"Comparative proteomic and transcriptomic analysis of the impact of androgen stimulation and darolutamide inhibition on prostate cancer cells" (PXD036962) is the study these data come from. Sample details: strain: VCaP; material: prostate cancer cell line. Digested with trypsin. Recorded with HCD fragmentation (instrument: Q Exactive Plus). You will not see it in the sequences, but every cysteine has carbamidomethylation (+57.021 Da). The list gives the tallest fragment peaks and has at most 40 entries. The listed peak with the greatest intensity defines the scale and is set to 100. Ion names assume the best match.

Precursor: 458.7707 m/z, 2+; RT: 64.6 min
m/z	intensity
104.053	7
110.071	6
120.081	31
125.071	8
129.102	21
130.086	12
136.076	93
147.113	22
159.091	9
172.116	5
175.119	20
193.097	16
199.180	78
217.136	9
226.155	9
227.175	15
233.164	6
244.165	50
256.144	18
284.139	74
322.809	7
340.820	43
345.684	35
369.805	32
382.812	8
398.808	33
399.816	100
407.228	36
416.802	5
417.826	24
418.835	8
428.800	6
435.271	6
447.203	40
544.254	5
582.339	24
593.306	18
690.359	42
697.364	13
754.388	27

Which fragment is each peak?
147.113: y1 +K | 244.165: y2 +P | 407.228: y3 +Y | 593.306: y4 +W | 690.359: y5 +P | 345.684: y5++ | 227.175: b2 +IL | 129.102: y1-H2O | 130.086: y1-NH3 | 226.155: y2-H2O | 199.180: a2 | 256.144: int. PW-CO | 284.139: int. PW | 447.203: int. PWY | 544.254: int. PWYP | 136.076: Imm-Y | 159.091: Imm-W

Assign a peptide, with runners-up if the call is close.
ILPWYPK 99%

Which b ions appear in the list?
b2.

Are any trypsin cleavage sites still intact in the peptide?
No, none.

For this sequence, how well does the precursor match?
With a calculated m/z of 458.7682, the error comes to +5.5 ppm.

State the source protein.
THO complex subunit 2 (THOC2, Q8NI27), residues 1130 to 1136.